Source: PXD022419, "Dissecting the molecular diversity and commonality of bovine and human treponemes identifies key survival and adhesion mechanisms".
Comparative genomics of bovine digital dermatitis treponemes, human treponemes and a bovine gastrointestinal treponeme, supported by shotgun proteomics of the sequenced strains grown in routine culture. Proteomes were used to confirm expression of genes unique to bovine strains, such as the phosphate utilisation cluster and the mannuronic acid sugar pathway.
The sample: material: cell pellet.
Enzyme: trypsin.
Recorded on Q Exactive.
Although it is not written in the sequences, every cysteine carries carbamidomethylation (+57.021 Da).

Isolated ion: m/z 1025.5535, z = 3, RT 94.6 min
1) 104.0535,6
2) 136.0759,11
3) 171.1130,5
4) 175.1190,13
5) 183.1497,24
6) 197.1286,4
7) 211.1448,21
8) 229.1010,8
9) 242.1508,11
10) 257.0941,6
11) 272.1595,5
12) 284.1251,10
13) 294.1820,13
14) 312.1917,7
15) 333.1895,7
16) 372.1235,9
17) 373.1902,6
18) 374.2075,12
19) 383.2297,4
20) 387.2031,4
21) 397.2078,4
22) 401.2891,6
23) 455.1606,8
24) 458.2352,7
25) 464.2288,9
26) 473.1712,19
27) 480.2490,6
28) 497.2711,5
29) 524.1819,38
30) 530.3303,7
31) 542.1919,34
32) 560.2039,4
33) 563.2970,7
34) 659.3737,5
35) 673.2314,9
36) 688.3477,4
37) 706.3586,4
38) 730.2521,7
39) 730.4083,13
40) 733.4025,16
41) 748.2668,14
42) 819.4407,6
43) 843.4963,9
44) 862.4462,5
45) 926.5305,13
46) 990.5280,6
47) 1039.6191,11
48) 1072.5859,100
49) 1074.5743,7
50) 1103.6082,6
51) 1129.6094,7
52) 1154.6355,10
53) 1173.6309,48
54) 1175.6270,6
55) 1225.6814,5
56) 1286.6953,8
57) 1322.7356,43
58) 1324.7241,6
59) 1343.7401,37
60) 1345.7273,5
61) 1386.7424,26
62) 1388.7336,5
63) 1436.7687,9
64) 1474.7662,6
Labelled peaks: 104.0535 [immonium M] | 136.0759 [immonium Y] | 171.1130 [b2] | 175.1190 [y1] | 242.1508 [b3] | 373.1902 [b4] | 401.2891 [y3] | 530.3303 [y4] | 659.3737 [y5] | 730.4083 [y6] | 819.4407 [b8] | 843.4963 [y7] | 926.5305 [y8-CH4SO] | 990.5280 [y8] | 1039.6191 [y9-CH4SO] | 1103.6082 [y9] | 1154.6355 [y10-CH4SO] | 1225.6814 [y11-CH4SO] | 1322.7356 [y12-CH4SO] | 1386.7424 [y12] | 1436.7687 [y13-CH4SO]
Possible peptides:
1. IGAMLSFVPIYPLTANPADIM(+15.99)LAEELIR	strong
PTMs: oxidation on M21
Monoisotopic mass: 3073.6232 Da
Cleavages seen: 13 of 27
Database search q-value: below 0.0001
Protein: 6-phospho-beta-glucosidase (bglA, A0A0B7GVP2)
Probably mixed in: CIDTSMGLTPLEGLVMGTR [z=2] - 333.1895 [y3] | 464.2288 [y4] | 563.2970 [y5] | 733.4025 [y7] | 862.4462 [y8] | 1072.5859 [y10] | 1173.6309 [y11] | 1343.7401 [y13]